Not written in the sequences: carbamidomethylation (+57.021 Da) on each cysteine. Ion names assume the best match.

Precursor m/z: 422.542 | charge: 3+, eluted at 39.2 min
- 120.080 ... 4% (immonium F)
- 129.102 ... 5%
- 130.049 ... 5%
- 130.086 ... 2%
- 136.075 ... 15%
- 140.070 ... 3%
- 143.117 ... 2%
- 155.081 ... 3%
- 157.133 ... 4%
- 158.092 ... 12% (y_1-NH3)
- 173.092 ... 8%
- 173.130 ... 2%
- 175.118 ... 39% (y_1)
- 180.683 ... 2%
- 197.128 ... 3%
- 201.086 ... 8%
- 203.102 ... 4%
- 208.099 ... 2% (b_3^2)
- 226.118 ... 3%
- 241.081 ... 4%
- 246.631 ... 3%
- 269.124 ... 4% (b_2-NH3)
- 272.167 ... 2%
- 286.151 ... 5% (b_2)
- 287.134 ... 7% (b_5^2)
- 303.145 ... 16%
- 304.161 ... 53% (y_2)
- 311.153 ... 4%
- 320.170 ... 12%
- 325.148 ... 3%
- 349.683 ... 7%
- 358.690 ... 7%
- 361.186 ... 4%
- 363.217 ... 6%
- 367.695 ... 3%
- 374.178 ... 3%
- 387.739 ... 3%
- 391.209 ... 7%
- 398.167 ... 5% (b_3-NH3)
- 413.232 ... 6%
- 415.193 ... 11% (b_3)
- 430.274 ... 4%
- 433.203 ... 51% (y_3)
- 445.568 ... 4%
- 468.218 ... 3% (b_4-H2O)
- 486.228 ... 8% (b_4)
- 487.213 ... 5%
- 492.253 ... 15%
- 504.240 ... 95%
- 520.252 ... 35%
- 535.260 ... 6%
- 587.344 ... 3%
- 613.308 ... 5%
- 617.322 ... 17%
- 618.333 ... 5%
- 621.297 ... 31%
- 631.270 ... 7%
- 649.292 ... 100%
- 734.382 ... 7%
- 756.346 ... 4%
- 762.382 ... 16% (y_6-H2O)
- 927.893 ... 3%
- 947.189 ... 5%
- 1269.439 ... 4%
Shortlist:
* Q[Deamidated]REASFIEER (strong)
* QR[Deamidated]EASFIEER (very weak)
The fragments leave the site open.
PTMs: deamidation on Q1; Chemical formula: C53H84N16O20; Intensity explained: 30%; Cleavages seen: 7 of 9; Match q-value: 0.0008; Protein match: Coiled-coil domain-containing protein 183 (CCDC183, Q5T5S1)

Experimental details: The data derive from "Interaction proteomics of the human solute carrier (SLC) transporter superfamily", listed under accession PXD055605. The sample was obtained from Homo sapiens. Sample conditions: strain: HEK 293 Jump In T-REx; material: cells; genotype: overexpression of strep-HA-tagged SLC15A3; treatment: doxycycline induction; dose: 1 µg/mL doxycycline; time: 24 h induction; medium: high-glucose DMEM with 10% FBS; extract: StrepTactin affinity purification. For digestion, trypsin was used. Fragmentation was carried out by HCD, with Q Exactive as the instrument.